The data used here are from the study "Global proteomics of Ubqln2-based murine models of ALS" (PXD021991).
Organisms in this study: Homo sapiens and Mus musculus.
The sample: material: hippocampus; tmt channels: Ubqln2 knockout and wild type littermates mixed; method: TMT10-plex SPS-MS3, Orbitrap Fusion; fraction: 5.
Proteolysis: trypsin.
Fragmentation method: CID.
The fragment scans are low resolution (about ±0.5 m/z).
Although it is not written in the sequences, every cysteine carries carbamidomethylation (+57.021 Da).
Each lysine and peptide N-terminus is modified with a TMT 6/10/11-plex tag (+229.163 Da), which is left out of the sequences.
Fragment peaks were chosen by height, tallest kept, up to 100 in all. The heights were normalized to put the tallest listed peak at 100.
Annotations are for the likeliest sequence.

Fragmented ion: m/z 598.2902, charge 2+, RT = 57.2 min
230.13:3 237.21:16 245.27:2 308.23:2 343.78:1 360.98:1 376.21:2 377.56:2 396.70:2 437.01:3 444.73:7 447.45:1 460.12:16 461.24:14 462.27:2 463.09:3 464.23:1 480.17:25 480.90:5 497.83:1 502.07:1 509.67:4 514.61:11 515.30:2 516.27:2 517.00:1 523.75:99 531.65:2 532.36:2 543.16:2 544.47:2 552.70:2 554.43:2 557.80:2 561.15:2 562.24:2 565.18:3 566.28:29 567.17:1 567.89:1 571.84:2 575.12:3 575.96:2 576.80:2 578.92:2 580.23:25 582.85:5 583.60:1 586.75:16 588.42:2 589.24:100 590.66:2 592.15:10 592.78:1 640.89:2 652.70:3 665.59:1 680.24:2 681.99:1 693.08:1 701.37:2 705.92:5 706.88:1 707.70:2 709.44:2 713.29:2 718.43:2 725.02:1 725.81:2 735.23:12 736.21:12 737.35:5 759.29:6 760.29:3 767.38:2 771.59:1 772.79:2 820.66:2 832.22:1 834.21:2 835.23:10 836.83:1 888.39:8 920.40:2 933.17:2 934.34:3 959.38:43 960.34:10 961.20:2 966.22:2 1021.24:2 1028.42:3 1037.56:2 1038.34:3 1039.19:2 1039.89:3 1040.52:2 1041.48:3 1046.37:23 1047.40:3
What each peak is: 237.21 [y(2)+], 308.23 [y(3)+], 437.01 [y(4)+], 566.28 [y(5)+], 759.29 [b(5)+], 888.39 [b(6)+], 959.38 [b(7)+], 1046.37 [b(8)+], 835.23 [y(8)-H2O+], 1028.42 [b(8)-H2O+], 589.24 [prec-H2O++], 567.17 [y(5)+ isotope], 760.29 [b(5)+ isotope], 960.34 [b(7)+ isotope], 1047.40 [b(8)+ isotope]
Candidate sequences:
#1 LAESEEASM: 0.98
Modified residues: only the fixed ones | Molecular formula: C46[13C]4H83N10[15N]O20S | Bonds covered: 5 of 8 | Protein match: 26S proteasome non-ATPase regulatory subunit 10 (Psmd10, Q9Z2X2) | Location: 223-231 | Observed mass: 1194.566 Da